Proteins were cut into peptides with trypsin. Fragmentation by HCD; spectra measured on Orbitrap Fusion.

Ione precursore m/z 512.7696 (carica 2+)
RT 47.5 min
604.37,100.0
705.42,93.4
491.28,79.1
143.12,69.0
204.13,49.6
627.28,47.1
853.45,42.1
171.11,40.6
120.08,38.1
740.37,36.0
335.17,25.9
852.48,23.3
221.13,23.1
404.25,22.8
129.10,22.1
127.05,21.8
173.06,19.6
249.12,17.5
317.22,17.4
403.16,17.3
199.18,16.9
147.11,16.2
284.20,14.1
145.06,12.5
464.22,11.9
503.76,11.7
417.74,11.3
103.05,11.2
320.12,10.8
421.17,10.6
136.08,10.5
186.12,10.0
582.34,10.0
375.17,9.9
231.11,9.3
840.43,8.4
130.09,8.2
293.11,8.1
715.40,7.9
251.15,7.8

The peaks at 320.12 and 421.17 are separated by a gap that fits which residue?
The gap equals 101.05 and corresponds to threonine (T), which has a residue mass of 101.05.

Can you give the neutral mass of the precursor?
The expression (m/z − 1.00728) × 2 evaluates to 1023.525 Da.

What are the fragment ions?
147.11: y1+ +K | 204.13: y2+ +G | 317.22: y3+ +L | 404.25: y4+ +S | 491.28: y5+ +S | 604.37: y6+ +L | 705.42: y7+ +T | 852.48: y8+ +F | 173.06: b2+ +GD | 320.12: b3+ +F | 421.17: b4+ +T | 129.10: y1-H2O+ | 130.09: y1-NH3+ | 186.12: y2-H2O+ | 417.74: y8-H2O++ | 403.16: b4-H2O+ | 145.06: a2+ | 503.76: precursor-H2O++ | 221.13: int. FT-CO | 231.11: int. FT-H2O | 249.12: int. FT | 120.08: F immonium

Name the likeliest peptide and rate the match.
1. GDFTLSSLGK (secure)
Likely also present: AVLLYEMGK, charge 2, m/z 512.28; its peaks: 171.11: b2+ | 284.20: b3+ | 335.17: y3+ | 464.22: y4+ | 627.28: y5+ | 740.37: y6+ | 853.45: y7+